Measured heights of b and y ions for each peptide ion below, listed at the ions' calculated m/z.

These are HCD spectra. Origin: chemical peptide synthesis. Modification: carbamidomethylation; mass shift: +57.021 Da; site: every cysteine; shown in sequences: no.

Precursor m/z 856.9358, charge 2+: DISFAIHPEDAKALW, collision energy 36
205.0972,88.5 y1
229.1183,72.8 b2
316.1503,59.9 b3
318.1812,42.6 y2
389.2183,1.5 y3
463.2187,20.2 b4
465.2400,2.8 y8^2+
517.3133,12.2 y4
533.7695,6.2 y9^2+
534.2559,100.0 b5
588.3504,7.4 y5
647.3399,19.9 b6
698.3488,13.1 b13^2+
703.3774,5.5 y6
754.8908,1.8 b14^2+
784.3988,41.1 b7
832.4199,3.1 y7
929.4727,26.1 y8
1010.4942,5.9 b9
1066.5316,10.9 y9
1125.5211,16.5 b10
1179.6157,2.8 y10
1196.5582,13.8 b11
1250.6528,3.0 y11
1324.6532,4.6 b12

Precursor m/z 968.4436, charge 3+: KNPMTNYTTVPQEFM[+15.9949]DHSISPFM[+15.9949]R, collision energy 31
175.1190,51.9 y1
243.1452,50.5 b2
340.1979,5.7 b3
471.2384,14.9 b4
495.7449,11.8 y8^2+
553.2584,6.5 y9^2+
566.2755,46.9 y4
572.2861,10.8 b5
653.3076,59.6 y5
686.3290,14.5 b6
700.3103,13.6 y11^2+
766.3916,26.4 y6
849.3923,13.5 b7
853.4236,44.8 y7
877.3873,100.0 y14^2+
926.9214,15.8 y15^2+
950.4400,16.8 b8
977.4453,8.3 y16^2+
990.4825,41.8 y8
1027.9691,10.0 y17^2+
1051.4877,20.3 b9
1105.5095,18.9 y9
1150.5562,46.5 b10
1166.5223,12.4 y19^2+
1291.5881,8.3 b22^2+
1331.0928,6.2 y22^2+
1753.7672,20.5 y14

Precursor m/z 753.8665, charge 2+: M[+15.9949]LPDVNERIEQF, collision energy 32
166.0863,4.1 y1
261.1267,15.0 b2
294.1448,3.3 y2
358.1795,1.5 b3
423.1874,0.5 y3
473.2065,0.7 b4
572.2748,0.5 b5
623.8068,19.6 y10^2+
671.3270,0.6 b11^2+
680.3488,1.0 y11^2+
692.3726,6.1 y5
821.4152,4.4 y6
935.4581,17.2 y7
971.4615,1.1 b8
1034.5265,20.8 y8
1084.5455,0.8 b9
1149.5535,14.3 y9
1213.5881,3.1 b10
1246.6062,100.0 y10
1341.6467,0.4 b11
1359.6903,1.7 y11

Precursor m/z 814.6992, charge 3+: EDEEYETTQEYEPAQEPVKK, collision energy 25
147.1128,6.7 y1
245.0768,24.7 b2
275.2078,5.5 y2
374.1194,17.3 b3
448.7636,51.0 y8^2+
471.3289,23.2 y4
503.1620,11.0 b4
513.2849,3.7 y9^2+
594.8166,6.3 y10^2+
600.3715,9.3 y5
659.3379,12.1 y11^2+
666.2253,3.2 b5
723.3672,12.1 y12^2+
728.4301,2.9 y6
773.8910,31.9 y13^2+
795.2679,4.4 b6
799.4672,3.6 y7
824.4149,81.9 y14^2+
888.9362,97.2 y15^2+
896.5200,57.4 y8
970.4678,100.0 y16^2+
1025.5626,15.0 y9
1034.9891,30.9 y17^2+
1099.5104,15.6 y18^2+
1157.0239,4.5 y19^2+
1188.6259,11.7 y10
1254.4645,3.6 b10
1317.6685,6.6 y11

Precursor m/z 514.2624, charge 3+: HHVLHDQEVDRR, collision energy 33
166.1137,30.6 y2^2+
175.1190,13.7 y1
275.1251,36.2 b2
331.2201,17.1 y2
374.1935,12.3 b3
401.7119,41.9 y6^2+
527.7549,6.2 y8^2+
584.2969,48.1 y9^2+
633.8311,100.0 y10^2+
702.3605,64.6 y11^2+
739.3634,5.9 b6
802.4166,7.0 y6
1210.5599,5.9 b10

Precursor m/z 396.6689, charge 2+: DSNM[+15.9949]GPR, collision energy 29
175.1190,39.9 y1
203.0663,11.2 b2
272.1717,50.5 y2
295.6394,8.6 y5^2+
329.1932,100.0 y3
476.2286,44.2 y4
590.2715,54.2 y5